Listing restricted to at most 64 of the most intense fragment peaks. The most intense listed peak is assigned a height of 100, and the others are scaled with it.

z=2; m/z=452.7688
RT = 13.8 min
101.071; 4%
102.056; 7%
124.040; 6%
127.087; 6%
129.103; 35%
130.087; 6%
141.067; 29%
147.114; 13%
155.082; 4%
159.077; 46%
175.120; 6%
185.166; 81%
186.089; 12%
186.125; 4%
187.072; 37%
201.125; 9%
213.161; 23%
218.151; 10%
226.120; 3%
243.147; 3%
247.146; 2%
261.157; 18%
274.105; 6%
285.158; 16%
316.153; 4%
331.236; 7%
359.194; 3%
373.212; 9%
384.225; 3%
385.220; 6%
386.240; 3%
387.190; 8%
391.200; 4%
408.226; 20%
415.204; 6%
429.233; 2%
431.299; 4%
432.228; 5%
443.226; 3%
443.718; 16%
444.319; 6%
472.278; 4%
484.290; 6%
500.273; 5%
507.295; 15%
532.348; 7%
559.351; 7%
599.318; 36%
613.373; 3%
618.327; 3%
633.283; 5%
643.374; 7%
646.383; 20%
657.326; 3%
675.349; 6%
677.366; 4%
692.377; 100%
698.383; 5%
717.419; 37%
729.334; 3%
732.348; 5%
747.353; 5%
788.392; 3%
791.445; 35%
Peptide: IVGQVFNK - very strong
Matched intensity: 48%
Backbone bonds with an ion: 6 of 7
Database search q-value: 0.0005
Protein: ABC transporter periplasmic binding domain protein (DEACI_0593, A0A8S0XV21)
Taxon: Acididesulfobacillus acetoxydans
Neutral mass: 903.523 Da
Residues the ladder does not order: G3-Q4
Explained peaks: 692.377 y6, 185.166 a2, 129.103 y1-18, 791.445 y7, 213.161 b2, 408.226 y3, 261.157 y2, 285.158 int(VGQ), 507.295 y4, 147.114 y1, 675.349 y6-17, 130.087 y1-17, 432.228 int(GQVF), 101.071 imm. Q, 391.200 y3-17, 384.225 int(VGQV), 243.147 y2-18, 618.327 y5-17
Likely co-fragmented peptide: RIDVDVQTGKVK (3+, m/z 453.27): 385.220 b3, 431.299 y4, 484.290 b4, 532.348 y5, 599.318 b5, 698.383 b6

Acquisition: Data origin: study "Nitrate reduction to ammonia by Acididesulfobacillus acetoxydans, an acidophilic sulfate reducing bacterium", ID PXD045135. Material from Acididesulfobacillus acetoxydans was analysed. Recorded for this sample: strain: DSM 29876; material: cells; medium: anoxic basal medium with glycerol and yeast extract; time: mid-exponential phase; treatment: nitrate as electron acceptor (20 mM nitrate). Peptides were generated by digestion with trypsin. The instrument was Orbitrap Exploris 480, and the fragmentation method was HCD.